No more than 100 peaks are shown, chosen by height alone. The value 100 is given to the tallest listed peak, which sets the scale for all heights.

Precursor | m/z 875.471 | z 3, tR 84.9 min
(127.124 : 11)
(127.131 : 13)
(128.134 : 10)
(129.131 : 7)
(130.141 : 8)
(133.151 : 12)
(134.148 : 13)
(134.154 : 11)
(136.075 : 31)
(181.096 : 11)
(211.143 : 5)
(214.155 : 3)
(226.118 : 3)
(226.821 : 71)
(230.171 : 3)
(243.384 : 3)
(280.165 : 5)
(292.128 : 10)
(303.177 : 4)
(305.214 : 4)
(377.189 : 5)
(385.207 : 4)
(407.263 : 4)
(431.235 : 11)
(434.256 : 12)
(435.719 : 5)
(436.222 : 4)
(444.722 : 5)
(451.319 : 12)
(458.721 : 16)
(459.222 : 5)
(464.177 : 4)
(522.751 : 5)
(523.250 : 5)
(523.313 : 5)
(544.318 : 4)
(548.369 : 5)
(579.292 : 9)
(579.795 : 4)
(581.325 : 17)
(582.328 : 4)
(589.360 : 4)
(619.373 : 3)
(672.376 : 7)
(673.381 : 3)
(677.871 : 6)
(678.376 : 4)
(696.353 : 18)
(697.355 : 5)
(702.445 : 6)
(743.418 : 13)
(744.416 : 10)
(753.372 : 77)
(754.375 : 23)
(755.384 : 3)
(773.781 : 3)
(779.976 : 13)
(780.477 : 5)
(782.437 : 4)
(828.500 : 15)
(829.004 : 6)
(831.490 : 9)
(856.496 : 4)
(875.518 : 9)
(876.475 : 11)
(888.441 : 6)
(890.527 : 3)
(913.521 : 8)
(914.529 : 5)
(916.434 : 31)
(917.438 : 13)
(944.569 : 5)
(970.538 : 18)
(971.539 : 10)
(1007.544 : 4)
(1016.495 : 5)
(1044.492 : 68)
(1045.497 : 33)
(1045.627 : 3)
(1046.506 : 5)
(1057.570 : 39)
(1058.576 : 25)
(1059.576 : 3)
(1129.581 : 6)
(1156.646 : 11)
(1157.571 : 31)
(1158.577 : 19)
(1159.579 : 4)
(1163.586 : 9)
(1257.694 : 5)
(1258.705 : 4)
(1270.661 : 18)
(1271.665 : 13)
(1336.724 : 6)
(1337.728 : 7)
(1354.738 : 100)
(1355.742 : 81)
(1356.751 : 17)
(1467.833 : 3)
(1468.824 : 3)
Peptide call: [+304.2071]-EFN[+0.9840]GYQIIPTVSGGLAQIQQR
ID confidence: very high, 99%
PTMs: a TMTpro tag on the N-terminus and deamidation on N3
Calculated monoisotopic mass: 2623.3931 Da
Share of listed intensity explained: 77%
Peak identities: 127.124 reporter ion | 127.131 reporter ion | 128.134 reporter ion | 129.131 reporter ion | 130.141 reporter ion | 133.151 reporter ion | 134.148 reporter ion | 134.154 reporter ion | 136.075 imm Y | 211.143 int(IP) | 292.128 int(YQ) | 303.177 y2 | 305.214 cleaved tag | 385.207 int(PTVS) | 431.235 y3 | 434.256 b1 | 464.177 int(N[+0.9840]GYQ) | 544.318 y4 | 581.325 b2 | 582.328 b2 iso1 | 672.376 y5 | 673.381 y5 iso1 | 677.871 y13(2+) | 678.376 y13(2+) iso1 | 696.353 b3 | 697.355 b3 iso1 | 743.418 y6 | 744.416 y6 iso1 | 753.372 b4 | 754.375 b4 iso1 | 755.384 b4 iso2 | 782.437 y15-NH3(2+) | 856.496 y7 | 888.441 a5 | 913.521 y8 | 914.529 y8 iso1 | 916.434 b5 | 917.438 b5 iso1 | 970.538 y9 | 971.539 y9 iso1 | 1016.495 a6 | 1044.492 b6 | 1045.497 b6 iso1 | 1046.506 b6 iso2 | 1057.570 y10 | 1058.576 y10 iso1 | 1059.576 y10 iso2 | 1129.581 a7 | 1156.646 y11 | 1157.571 b7 | 1158.577 b7 iso1 | 1159.579 b7 iso2 | 1257.694 y12 | 1258.705 y12 iso1 | 1270.661 b8 | 1271.665 b8 iso1 | 1336.724 y13-H2O | 1337.728 y13-H2O iso1 | 1354.738 y13 | 1355.742 y13 iso1 | 1356.751 y13 iso2 | 1467.833 y14 | 1468.824 y14 iso1

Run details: The proteins underwent trypsin digestion. Spectra were acquired on Orbitrap Fusion Lumos.